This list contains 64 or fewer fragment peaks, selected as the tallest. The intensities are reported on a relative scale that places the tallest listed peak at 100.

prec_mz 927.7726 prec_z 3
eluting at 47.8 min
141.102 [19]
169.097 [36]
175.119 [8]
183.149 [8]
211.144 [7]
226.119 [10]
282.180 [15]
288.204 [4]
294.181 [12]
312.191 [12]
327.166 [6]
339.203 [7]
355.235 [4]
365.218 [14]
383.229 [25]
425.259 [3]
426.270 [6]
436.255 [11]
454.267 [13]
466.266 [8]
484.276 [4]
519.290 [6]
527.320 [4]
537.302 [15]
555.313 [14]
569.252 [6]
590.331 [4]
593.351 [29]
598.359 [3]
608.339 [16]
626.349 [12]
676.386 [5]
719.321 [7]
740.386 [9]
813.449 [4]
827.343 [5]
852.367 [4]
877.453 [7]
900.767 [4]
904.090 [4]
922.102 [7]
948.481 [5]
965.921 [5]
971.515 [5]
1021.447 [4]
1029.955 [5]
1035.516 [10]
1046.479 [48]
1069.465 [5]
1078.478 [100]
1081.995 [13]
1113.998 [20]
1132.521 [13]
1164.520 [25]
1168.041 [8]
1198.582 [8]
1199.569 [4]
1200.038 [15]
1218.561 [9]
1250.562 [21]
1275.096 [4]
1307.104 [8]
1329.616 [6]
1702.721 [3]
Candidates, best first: {"APLTATAPQLDDEEMYSAHM(+15.99)PAHLR": 0.99}
Elemental formula: C119H185N33O40S2
Precursor mass error: +2.2 ppm
Intensity explained: 92%
Bonds covered: 20 of 24
Observed mass: 2780.296 Da
Peak annotations:
- a2+, 141.102
- b2+, 169.097
- y1+, 175.119
- int(PL-CO), 183.149
- int(PL), 211.144
- int(PQ), 226.119
- b3+, 282.180
- y2+, 288.204
- int(PLT-H2O), 294.181
- int(PLT), 312.191
- int(PQL), 339.203
- a4+, 355.235
- b4-H2O+, 365.218
- b4+, 383.229
- y3+, 425.259
- a5+, 426.270
- b5-H2O+, 436.255
- b5+, 454.267
- int(PLTAT), 484.276
- a6+, 527.320
- b6-H2O+, 537.302
- b6+, 555.313
- int(PQLDD), 569.252
- y5+, 593.351
- b7-H2O+, 608.339
- b7+, 626.349
- y6-CH4SO+, 676.386
- y6+, 740.386
- y7-CH4SO+, 813.449
- y7+, 877.453
- y24+++, 904.090
- precursor-NH3+++, 922.102
- y8+, 948.481
- y16++, 965.921
- y9-CH4SO+, 971.515
- y17++, 1029.955
- y9+, 1035.516
- y18-CH4SO++, 1046.479
- y18-H2O++, 1069.465
- y18++, 1078.478
- y19-CH4SO++, 1081.995
- y19++, 1113.998
- y20-CH4SO++, 1132.521
- y20++, 1164.520
- y21-CH4SO++, 1168.041
- y10+, 1198.582
- y21++, 1200.038
- y22-CH4SO++, 1218.561
- y22++, 1250.562
- y23++, 1307.104
- y11+, 1329.616
- y14+, 1702.721

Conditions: Sample source (organism): Homo sapiens. Digestion protease: trypsin. These are HCD spectra.